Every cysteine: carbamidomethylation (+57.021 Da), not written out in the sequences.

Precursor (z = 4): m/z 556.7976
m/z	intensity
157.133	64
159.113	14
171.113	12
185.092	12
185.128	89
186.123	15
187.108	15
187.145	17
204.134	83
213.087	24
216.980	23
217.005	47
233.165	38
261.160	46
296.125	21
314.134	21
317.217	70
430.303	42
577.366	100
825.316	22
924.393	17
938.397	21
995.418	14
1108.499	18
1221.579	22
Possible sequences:
- IAVSGEMHGPELPDTIFLLGK (0.90)
Modified residues: none | Chemical formula: C101H162N24O30S | Calculated monoisotopic mass: 2223.1609 Da | Precursor mass error: +0.2 ppm | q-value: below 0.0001 | From protein: Glutamate--tRNA ligase (gltX, Q8DVX9) | Measured neutral mass: 2223.161 Da
Assigned peaks:
157.133	64	a2
159.113	14	y3^2
171.113	12	internal-AV
185.092	12	internal-PD-28
185.128	89	b2
186.123	15	y2-18
187.108	15	y2-17
187.145	17	unknown
204.134	83	y2
213.087	24	internal-PD
216.980	23	unknown
217.005	47	unknown
233.165	38	internal-IF-28
261.160	46	internal-IF
296.125	21	internal-PDT-18
314.134	21	internal-PDT
317.217	70	y3
430.303	42	y4
577.366	100	y5
825.316	22	unknown
924.393	17	unknown
938.397	21	unknown
995.418	14	unknown
1108.499	18	b11
1221.579	22	b12

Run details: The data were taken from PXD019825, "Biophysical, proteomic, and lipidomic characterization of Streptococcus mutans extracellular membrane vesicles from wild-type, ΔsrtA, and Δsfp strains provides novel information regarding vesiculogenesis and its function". The sample was taken from Streptococcus mutans serotype C. Recorded for this sample: material: cytoplasmic membrane; medium: Terleckyj defined medium; genotype: srtA deletion. The digest was prepared with trypsin. Source instrument: Q Exactive HF.